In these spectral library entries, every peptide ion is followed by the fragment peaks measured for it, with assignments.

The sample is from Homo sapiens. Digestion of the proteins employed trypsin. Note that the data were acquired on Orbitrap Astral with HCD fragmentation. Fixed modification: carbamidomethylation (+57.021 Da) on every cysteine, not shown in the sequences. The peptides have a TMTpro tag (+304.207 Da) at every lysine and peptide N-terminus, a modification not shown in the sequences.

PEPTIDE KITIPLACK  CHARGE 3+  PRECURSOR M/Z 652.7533
230.171	19	?
233.179	21	?
323.227	24	?
418.793	23	?
424.242	31	?
425.810	20	b_2++
446.772	18	y_5++
476.330	67	b_3++
518.869	35	?
531.776	43	?
532.873	66	b_4++
548.372	22	?
549.377	38	?
590.996	20	?
616.857	27	?
618.363	31	?
626.750	26	?
633.910	20	?
635.430	30	?
647.916	22	?
648.401	23	?
682.396	23	y_3
705.065	30	?
725.907	22	?
757.404	28	?
783.778	30	?
785.390	25	?
846.980	21	?
851.743	19	?
865.817	34	?
892.528	49	y_5
898.560	27	?
900.479	26	?
901.573	28	?
950.016	23	?
951.673	27	b_3
967.978	22	?
1088.188	76	?
1496.170	100	?
1642.001	25	?
Estimated confidence: good, 95%

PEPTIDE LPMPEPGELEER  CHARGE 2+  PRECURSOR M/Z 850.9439
110.071	7	?
175.118	30	y_1
213.089	5	?
227.103	12	int. PE
229.099	5	int. PM
230.170	7	?
284.123	18	int. EPG
304.161	27	y_2
304.228	5	?
305.213	36	whole tag
390.303	75	a_1
397.208	7	int. PGEL
398.165	5	?
417.295	7	?
418.297	99	b_1
490.233	5	?
546.288	11	y_4
646.391	15	b_3
648.282	5	?
732.352	5	y_6
743.712	6	?
769.368	9	?
812.376	12	y_7-NH3
829.403	57	y_7
872.490	10	b_5
980.449	5	?
995.460	8	?
1038.475	5	y_9-NH3
1055.500	19	y_9
1102.464	6	?
1121.617	6	?
1178.579	5	?
1186.565	5	?
1189.073	5	?
1283.595	100	y_11
1450.699	5	?
1539.744	10	?
1540.743	12	?
1543.758	14	?
1545.756	18	?
Estimated confidence: firm, 99%

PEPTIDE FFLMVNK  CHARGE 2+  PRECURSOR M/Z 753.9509
110.072	73	?
120.081	71	immonium F
185.103	29	?
187.157	37	?
273.679	61	?
288.207	40	?
305.214	59	whole tag
342.120	47	?
388.286	31	?
399.166	27	?
424.290	41	a_1
451.316	56	y_1
452.284	87	b_1
508.343	30	?
522.268	27	?
565.369	35	y_2
593.998	65	?
664.434	51	y_3
667.332	61	?
673.405	32	?
712.320	69	?
712.429	39	b_3
740.031	90	?
745.433	56	precursor-NH3++
756.065	73	?
787.502	64	?
795.466	96	y_4
842.480	43	?
843.467	44	b_4
859.383	62	?
875.418	100	?
989.479	53	?
990.181	47	?
1019.577	47	?
1136.544	36	?
1156.030	69	?
1202.681	28	?
1241.606	100	?
1429.941	29	?
1572.788	88	?
Estimated confidence: firm, 98%

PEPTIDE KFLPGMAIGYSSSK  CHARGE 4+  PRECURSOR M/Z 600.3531
120.080	14	immonium F
136.075	81	immonium Y
193.099	13	?
251.102	12	int. YS
260.674	14	y_2-H2O++
305.214	11	whole tag
308.122	9	int. GYS
328.115	9	?
413.245	11	?
417.740	23	?
418.237	18	?
423.717	10	?
427.239	12	?
442.795	29	b_2++
451.317	33	y_1
475.754	13	?
499.335	72	b_3++
511.269	19	?
538.352	18	y_2
564.402	9	?
575.870	15	?
576.375	62	b_5++
592.009	9	?
625.385	20	y_3
638.346	54	?
641.891	39	b_6++
642.399	52	?
663.414	9	?
677.414	100	b_7++
712.413	19	y_4
733.951	13	b_8++
752.433	30	?
762.465	33	b_9++
850.952	12	?
875.492	9	?
896.535	26	?
921.115	11	?
968.502	10	?
989.793	10	?
1041.058	11	?
Estimated confidence: firm, 99%

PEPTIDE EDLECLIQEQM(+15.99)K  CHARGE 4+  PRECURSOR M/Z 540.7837
246.126	17	int. CL-CO
274.120	22	int. CL
299.680	15	y_2++
305.213	18	whole tag
385.154	15	?
387.209	12	?
434.255	13	b_1
451.256	16	?
451.320	50	y_1
483.751	27	y_5-NH3++
549.283	100	b_2
574.067	13	?
584.496	14	?
598.352	25	y_2
605.328	18	?
633.316	13	?
644.363	12	b_3-H2O
662.368	48	b_3
664.576	15	?
758.584	15	?
778.410	17	?
791.411	48	b_4
818.434	25	?
833.444	11	?
860.429	11	?
862.017	15	?
878.972	14	?
904.189	17	?
914.768	17	?
925.490	12	?
938.086	12	?
950.917	13	?
951.437	18	b_5
953.677	22	?
1001.529	14	?
1028.958	13	?
1066.737	15	?
1133.267	12	?
1165.234	11	?
1302.955	12	?
Estimated confidence: firm, 99%